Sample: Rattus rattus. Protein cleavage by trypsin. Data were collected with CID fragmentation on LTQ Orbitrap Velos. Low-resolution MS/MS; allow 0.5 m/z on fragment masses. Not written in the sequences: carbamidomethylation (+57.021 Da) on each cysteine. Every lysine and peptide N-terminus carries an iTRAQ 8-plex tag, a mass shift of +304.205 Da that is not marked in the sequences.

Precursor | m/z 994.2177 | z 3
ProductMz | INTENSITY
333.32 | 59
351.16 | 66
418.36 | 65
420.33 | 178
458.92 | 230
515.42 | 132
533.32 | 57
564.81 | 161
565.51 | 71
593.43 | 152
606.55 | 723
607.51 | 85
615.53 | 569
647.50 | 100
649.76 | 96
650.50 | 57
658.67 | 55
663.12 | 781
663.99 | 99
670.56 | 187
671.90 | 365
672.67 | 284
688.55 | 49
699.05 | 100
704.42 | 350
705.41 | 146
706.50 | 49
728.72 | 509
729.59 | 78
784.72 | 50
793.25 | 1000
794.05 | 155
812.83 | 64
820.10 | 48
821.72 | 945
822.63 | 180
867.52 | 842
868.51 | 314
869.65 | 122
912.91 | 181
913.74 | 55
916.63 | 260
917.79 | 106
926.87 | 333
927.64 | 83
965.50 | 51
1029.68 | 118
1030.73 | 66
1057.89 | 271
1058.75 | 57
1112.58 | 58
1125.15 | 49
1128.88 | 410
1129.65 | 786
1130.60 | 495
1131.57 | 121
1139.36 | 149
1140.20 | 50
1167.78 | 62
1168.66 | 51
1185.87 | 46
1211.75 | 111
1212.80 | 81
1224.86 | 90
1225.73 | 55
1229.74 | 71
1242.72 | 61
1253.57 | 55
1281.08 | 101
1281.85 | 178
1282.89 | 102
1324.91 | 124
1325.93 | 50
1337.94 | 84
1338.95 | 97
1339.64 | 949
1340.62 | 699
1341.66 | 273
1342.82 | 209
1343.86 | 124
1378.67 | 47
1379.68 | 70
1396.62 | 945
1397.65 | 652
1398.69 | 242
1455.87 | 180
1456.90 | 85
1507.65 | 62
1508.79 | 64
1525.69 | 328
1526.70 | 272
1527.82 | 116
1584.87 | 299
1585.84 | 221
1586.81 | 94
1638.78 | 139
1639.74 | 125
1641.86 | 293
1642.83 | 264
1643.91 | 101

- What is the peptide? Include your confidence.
  INRIDIVTLLEGPIFDYGNISGTR - very high, 99%

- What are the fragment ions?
  333.32 is y3, 420.33 is y4, 533.32 is y5, 647.50 is y6, 704.42 is y7, 867.52 is y8, 1129.65 is y10, 1242.72 is y11, 1339.64 is y12, 670.56 is y12(2+), 1396.62 is y13, 699.05 is y13(2+), 1525.69 is y14, 1638.78 is y15, 820.10 is y15(2+), 418.36 is b1, 688.55 is b3, 916.63 is b5, 458.92 is b5(2+), 1029.68 is b6, 1128.88 is b7, 564.81 is b7(2+), 1229.74 is b8, 615.53 is b8(2+), 671.90 is b9(2+), 1455.87 is b10, 728.72 is b10(2+), 1584.87 is b11, 793.25 is b11(2+), 1641.86 is b12, 821.72 is b12(2+), 1057.89 is b16(2+), 1139.36 is b17(2+), 1167.78 is b18(2+), 1224.86 is b19(2+), 1281.08 is b20(2+), 1324.91 is b21(2+), 965.50 is y9-NH3, 1112.58 is y10-NH3, 1378.67 is y13-H2O, 1379.68 is y13-NH3, 1507.65 is y14-H2O, 1211.75 is b8-H2O, 926.87 is y17(2+) or b14(2+), 705.41 is y7 13C, 868.51 is y8 13C, 917.79 is b5 13C, 1030.73 is b6 13C, 1130.60 is y10 13C, 1212.80 is b8-H2O 13C, 1340.62 is y12 13C, 1397.65 is y13 13C, 1456.90 is b10 13C, 1526.70 is y14 13C, 1585.84 is b11 13C, 1639.74 is y15 13C, 1642.83 is b12 13C

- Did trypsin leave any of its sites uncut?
  1, after R3.